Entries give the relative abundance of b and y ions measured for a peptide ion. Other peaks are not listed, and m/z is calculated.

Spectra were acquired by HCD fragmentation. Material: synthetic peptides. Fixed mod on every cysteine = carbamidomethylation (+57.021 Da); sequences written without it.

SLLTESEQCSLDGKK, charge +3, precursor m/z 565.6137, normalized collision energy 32
147.113 524 (y1);
201.123 1000 (b2);
275.208 59 (y2);
314.207 69 (b3);
332.229 338 (y3);
415.255 55 (b4);
447.256 213 (y4);
560.340 55 (y5);
576.272 175 (y10(2+));
647.372 185 (y6);
691.317 276 (y12(2+));
747.859 167 (y13(2+));
807.403 288 (y7);
935.461 125 (y8);
1064.504 80 (y9)

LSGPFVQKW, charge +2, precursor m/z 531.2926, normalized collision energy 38
201.123 318 (b2);
205.097 434 (y1);
258.145 21 (b3);
333.192 1000 (y2);
355.198 29 (b4);
402.724 468 (y6(2+));
429.248 24 (b8(2+));
431.235 37 (y7(2+));
461.251 416 (y3);
502.266 38 (b5);
560.319 391 (y4);
601.334 60 (b6);
707.388 333 (y5);
729.393 19 (b7);
804.440 168 (y6);
861.462 188 (y7);
948.494 300 (y8)

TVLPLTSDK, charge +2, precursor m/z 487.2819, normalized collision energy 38
147.113 1000 (y1);
201.123 911 (b2);
262.140 123 (y2);
330.682 207 (y6(2+));
349.172 341 (y3);
450.219 445 (y4);
563.304 205 (y5);
660.356 685 (y6);
773.440 321 (y7)

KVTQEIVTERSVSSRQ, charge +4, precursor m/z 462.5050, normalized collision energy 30
147.076 75 (y1);
228.171 17 (b2);
293.663 24 (b5(2+));
329.218 19 (b3);
390.210 12 (y3);
410.225 48 (y7(2+));
421.233 26 (y11(3+));
457.277 56 (b4);
474.746 74 (y8(2+));
477.242 39 (y4);
525.270 778 (y9(2+));
574.805 1000 (y10(2+));
576.310 37 (y5);
586.320 285 (b5);
631.347 135 (y11(2+));
663.342 19 (y6);
695.868 28 (y12(2+));
699.404 86 (b6)